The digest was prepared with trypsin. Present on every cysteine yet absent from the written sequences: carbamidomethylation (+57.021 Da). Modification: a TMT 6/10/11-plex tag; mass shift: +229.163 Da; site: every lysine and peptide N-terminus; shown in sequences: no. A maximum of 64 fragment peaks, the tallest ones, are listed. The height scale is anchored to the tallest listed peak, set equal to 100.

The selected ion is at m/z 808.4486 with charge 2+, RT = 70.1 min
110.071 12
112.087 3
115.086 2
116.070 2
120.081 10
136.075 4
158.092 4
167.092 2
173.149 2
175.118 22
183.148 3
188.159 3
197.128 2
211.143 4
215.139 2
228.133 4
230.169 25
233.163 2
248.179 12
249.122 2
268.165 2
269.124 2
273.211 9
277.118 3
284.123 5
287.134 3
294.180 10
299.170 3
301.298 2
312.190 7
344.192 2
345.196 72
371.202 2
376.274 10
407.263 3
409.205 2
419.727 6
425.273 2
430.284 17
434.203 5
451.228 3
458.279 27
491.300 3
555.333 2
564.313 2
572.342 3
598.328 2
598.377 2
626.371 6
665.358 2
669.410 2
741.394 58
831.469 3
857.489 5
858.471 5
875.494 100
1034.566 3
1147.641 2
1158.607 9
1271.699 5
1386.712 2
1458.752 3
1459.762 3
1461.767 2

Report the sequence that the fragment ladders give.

For the precursor at m/z 808.4486 in charge state 2+, the neutral mass is 1614.883 Da.

y-ion ladder, read starting at the C-terminus, from H2O plus a proton (19.018):
y1 175.118: +156.100 = R
y3 451.228: +276.110 = a gap that may be E + F (this step gives no order)
y4 564.313: +113.085 = L/I
y5 665.358: +101.045 = T
y7 875.494: +210.136 = a gap that may be L/I + P (this step gives no order)
y ion 1158.607: +283.113 = a gap that may be P + W (this step gives no order)
y ion 1271.699: +113.092 = L/I
Taking the last y ion from MH+ leaves 344.19 = D with the terminal +229.16

Series: b; read from: N-terminus; start: a proton (1.007):
b1 345.196: +344.189 = D with the terminal +229.16
b2 458.279: +113.083 = L/I
b3 555.333: +97.054 = P
b4 626.371: +71.038 = A
b5 741.394: +115.023 = D

Result: DLPAD<gap 210.136>TL<gap 276.110>R, incomplete where a mass is shown. Leu and Ile weigh the same, so both are written L.

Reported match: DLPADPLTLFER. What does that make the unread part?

- PL: calculated 210.137, observed 210.136
- FE: calculated 276.111, observed 276.110
Whole peptide: calculated 1614.882 Da, measured 1614.883.

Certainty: almost certain, 99%
What each peak is:
| m/z | ion |
|---|---|
| 175.12 | y1 +R |
| 451.23 | y3 +FE |
| 564.31 | y4 +L |
| 665.36 | y5 +T |
| 875.49 | y7 +PL |
| 1158.61 | y10 +PAD |
| 1271.70 | y11 +L |
| 345.20 | b1 +D |
| 458.28 | b2 +L |
| 555.33 | b3 +P |
| 626.37 | b4 +A |
| 741.39 | b5 +D |
| 158.09 | y1-NH3 |
| 287.13 | y2-NH3 |
| 434.20 | y3-NH3 |
| 857.49 | y7-H2O |
| 858.47 | y7-NH3 |
| 1034.57 | b8-H2O |
| 1147.64 | b9-H2O |
| 430.28 | a2 |
| 598.38 | a4 |
| 183.15 | int. LP-CO |
| 197.13 | int. LT-H2O |
| 211.14 | int. LP |
| 215.14 | int. LT |
| 249.12 | int. FE-CO |
| 277.12 | int. FE |
| 284.12 | int. PAD |
| 294.18 | int. PLT-H2O |
| 312.19 | int. PLT |
| 425.27 | int. PLTL |
| 572.34 | int. PLTLF |
| 112.09 | immonium R-NH3 |
| 120.08 | immonium F |
| 230.17 | cleaved tag |